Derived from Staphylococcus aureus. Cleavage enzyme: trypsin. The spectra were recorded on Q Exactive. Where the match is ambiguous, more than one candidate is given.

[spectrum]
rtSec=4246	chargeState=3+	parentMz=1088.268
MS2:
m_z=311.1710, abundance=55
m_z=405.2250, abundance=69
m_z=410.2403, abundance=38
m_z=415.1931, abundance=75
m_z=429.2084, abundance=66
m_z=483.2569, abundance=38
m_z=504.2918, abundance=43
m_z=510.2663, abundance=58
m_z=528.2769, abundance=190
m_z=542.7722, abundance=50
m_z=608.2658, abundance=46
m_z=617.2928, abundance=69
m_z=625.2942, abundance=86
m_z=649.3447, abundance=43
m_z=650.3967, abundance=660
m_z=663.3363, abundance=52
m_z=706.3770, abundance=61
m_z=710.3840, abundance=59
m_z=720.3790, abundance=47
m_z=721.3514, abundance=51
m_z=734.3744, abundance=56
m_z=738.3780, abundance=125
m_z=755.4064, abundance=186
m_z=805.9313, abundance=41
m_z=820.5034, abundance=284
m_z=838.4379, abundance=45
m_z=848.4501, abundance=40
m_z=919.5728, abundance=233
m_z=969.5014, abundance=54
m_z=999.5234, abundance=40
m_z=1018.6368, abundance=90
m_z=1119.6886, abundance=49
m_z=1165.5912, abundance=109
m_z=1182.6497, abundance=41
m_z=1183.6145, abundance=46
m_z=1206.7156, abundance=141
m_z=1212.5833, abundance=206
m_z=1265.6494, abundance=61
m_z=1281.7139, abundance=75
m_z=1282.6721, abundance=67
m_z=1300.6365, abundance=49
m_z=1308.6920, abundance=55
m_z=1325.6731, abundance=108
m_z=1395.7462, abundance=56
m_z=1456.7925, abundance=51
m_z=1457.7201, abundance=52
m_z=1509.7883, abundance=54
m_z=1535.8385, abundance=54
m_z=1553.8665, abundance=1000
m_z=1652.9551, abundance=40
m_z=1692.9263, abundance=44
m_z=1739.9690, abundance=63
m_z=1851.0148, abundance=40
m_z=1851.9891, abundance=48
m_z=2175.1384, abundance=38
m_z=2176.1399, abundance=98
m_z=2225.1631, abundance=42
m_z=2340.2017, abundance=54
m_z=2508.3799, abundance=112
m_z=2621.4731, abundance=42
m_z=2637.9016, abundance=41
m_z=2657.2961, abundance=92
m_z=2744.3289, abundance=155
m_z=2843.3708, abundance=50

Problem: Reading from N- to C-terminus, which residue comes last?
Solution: K = lysine.

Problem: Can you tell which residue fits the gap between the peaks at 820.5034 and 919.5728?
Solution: Taking the difference yields 99.0694, in agreement with valine (V), residue mass 99.0684.

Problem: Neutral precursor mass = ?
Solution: Computed: 3261.782 Da. Method: (m/z − 1.00728) × 3.

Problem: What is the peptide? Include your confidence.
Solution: INSNVNIGANSVVLQSVPSYSTVVGIPGHIVK [confident, 99%]

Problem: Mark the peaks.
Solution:
- y6, 650.40
- y8 +GI, 820.50
- y9 +V, 919.57
- y10 +V, 1018.64
- y11 +T, 1119.69
- y12 +S, 1206.72
- y15 +PSY, 1553.87
- y17 +SV, 1739.97
- y25, 2508.38
- y26 +I, 2621.47
- b4, 429.21
- b5 +V, 528.28
- b7 +NI, 755.41
- b12, 1183.61
- b13 +V, 1282.67
- b14 +L, 1395.75
- y18-NH3, 1851.01
- b5-H2O, 510.27
- b6-NH3, 625.29
- b7-NH3, 738.38
- b12-H2O, 1165.59
- b13-NH3, 1265.65
- internal IPGH, 405.23
- internal NSNV, 415.19
- internal PGHIV, 504.29

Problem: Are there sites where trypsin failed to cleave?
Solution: No missed cleavages.

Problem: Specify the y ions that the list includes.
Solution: y6, y8, y9, y10, y11, y12, y15, y17, y25 and y26.

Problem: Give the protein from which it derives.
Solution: Serine acetyltransferase (cysE, P67764), residues 138 to 169.

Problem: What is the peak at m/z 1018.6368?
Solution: Ion y10 is the peak at m/z 1018.6368: the last 10 residues (VVGIPGHIVK), charge 1+.